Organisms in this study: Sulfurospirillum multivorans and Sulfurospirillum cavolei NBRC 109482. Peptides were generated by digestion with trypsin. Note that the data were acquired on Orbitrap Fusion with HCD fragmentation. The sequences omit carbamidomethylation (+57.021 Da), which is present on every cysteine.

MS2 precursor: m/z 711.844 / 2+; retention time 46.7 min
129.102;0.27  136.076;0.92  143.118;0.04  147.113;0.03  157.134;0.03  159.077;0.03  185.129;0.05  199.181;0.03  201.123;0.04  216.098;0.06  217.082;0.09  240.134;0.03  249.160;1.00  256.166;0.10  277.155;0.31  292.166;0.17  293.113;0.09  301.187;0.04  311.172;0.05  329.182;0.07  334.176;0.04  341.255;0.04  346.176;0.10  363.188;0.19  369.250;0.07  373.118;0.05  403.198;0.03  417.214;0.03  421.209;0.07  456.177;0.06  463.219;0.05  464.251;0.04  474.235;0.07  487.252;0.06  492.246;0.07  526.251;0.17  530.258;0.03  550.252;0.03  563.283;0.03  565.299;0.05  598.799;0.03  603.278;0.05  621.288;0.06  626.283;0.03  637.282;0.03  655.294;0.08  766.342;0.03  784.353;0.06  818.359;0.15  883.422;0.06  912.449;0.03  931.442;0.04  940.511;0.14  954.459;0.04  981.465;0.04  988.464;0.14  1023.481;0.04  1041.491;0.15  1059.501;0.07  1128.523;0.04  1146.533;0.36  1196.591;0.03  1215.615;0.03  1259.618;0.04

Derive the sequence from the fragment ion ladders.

Since the precursor at m/z 711.844 has charge 2+, its neutral mass is 1421.673 Da.

The y series is read from the C-terminus and starts from water plus a proton (19.018):
y 363.188: +344.170 = a gap of unknown composition
y 526.251: +163.063 = Y
y 655.294: +129.043 = E
y 818.359: +163.065 = Y
y 931.442: +113.083 = L/I
y 988.464: +57.022 = G
y 1059.501: +71.037 = A
y 1146.533: +87.032 = S
y 1259.618: +113.085 = L/I
Difference between MH+ and the last y ion: 163.06 = Y

b ladder, read from the N-terminal end, beginning with a proton (1.007):
b2 277.155: +276.148 = a gap, perhaps L/I + Y
b 492.246: +215.091 = a gap, perhaps N + T, or Q + S

Combined: YLSAGLYEY(344.170 Da). These steps give only the mass of each gap. L = Leu or Ile.

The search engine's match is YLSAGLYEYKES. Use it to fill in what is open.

- KES: calculated 344.170, observed 344.170
Its calculated mass is 1421.671 Da, and the precursor gives 1421.673.

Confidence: 99%
Ion assignments:
mz,ion
136.076,immonium Y
159.077,SA internal
201.123,LS internal
216.098,SAG internal
217.082,y(2)-H2O
249.160,a(2)
277.155,b(2)
292.166,YK internal
293.113,YE internal
329.182,LSAG internal
334.176,GLY internal
346.176,b(3)-H2O
363.188,y(3)
403.198,EYK-H2O internal
417.214,b(4)-H2O
421.209,EYK internal
456.177,YEY internal
463.219,GLYE internal
464.251,a(5)
474.235,b(5)-H2O
492.246,b(5)
526.251,y(4)
530.258,y(9)^2
550.252,EYKE internal
637.282,y(5)-H2O
655.294,y(5)
818.359,y(6)
931.442,y(7)
988.464,y(8)
1041.491,y(9)-H2O
1059.501,y(9)
1128.523,y(10)-H2O
1146.533,y(10)
1259.618,y(11)
Probably co-isolated: LAALLPDIKPDQK (2+), giving y(1) 147.113, b(2) 185.129, b(3) 256.166, b(4) 369.250, y(4) 487.252, y(8) 940.511